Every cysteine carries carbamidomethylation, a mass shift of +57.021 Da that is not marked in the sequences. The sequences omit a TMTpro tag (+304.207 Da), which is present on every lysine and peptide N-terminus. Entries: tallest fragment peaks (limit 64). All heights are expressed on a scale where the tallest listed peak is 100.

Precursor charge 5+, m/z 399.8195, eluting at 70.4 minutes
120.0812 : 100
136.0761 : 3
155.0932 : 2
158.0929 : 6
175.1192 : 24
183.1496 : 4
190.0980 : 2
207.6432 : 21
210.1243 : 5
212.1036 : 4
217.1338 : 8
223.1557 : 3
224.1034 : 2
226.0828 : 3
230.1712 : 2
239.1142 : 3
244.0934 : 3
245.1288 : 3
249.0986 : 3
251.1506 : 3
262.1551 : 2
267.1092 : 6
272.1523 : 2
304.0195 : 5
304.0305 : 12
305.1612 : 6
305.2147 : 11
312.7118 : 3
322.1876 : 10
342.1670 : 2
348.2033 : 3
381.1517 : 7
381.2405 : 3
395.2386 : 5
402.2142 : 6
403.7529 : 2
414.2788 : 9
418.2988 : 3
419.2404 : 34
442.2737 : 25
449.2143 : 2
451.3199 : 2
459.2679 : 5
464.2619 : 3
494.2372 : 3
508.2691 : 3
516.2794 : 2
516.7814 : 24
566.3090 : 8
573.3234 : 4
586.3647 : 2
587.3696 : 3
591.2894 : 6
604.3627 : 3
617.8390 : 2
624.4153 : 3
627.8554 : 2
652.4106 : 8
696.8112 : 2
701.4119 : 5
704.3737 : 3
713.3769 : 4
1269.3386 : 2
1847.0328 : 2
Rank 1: HPLHQDLHFFPFR (high)
PTMs: only the fixed ones | Chemical formula: C90[13C]7H136N24[15N]2O20 | Theoretical neutral mass: 1994.0600 Da | Explained intensity: 74% | Bonds covered: 11 of 12 | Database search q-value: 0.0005 | From protein: Phytanoyl-CoA dioxygenase, peroxisomal (Phyh, P57093) | Location: 172-184 | Observed mass: 1994.061 Da | Order taken from the database: P2-L3
Peak identities: y1 = 175.1192, y2 = 322.1876, y3 = 419.2404, y3++ = 210.1243, y4 = 566.3090, y5 = 713.3769, b1 = 442.2737, b3 = 652.4106, b4++ = 395.2386, b5++ = 459.2679, b6++ = 516.7814, b7++ = 573.3234, y1-NH3 = 158.0929, y2-NH3 = 305.1612, y3-NH3 = 402.2142, b6-NH3++ = 508.2691, a1 = 414.2788, a3 = 624.4153, internal-FP-CO = 217.1338, internal-LH-CO = 223.1557, internal-QD = 244.0934, internal-FP = 245.1288, internal-LH = 251.1506, internal-PLH = 348.2033, internal-HQD = 381.1517, internal-LHQD = 494.2372, internal-PLHQD = 591.2894, internal-PLHQDL = 704.3737, imm F = 120.0812, cleaved tag = 305.2147

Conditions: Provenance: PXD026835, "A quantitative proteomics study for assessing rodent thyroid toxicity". Sampled organism(s): Rattus norvegicus. Sample details: strain: Wistar (RjHan:WI), male; material: liver; fraction: 1. Digestion of the proteins employed trypsin. Instrument = Q Exactive HF; fragmentation = HCD.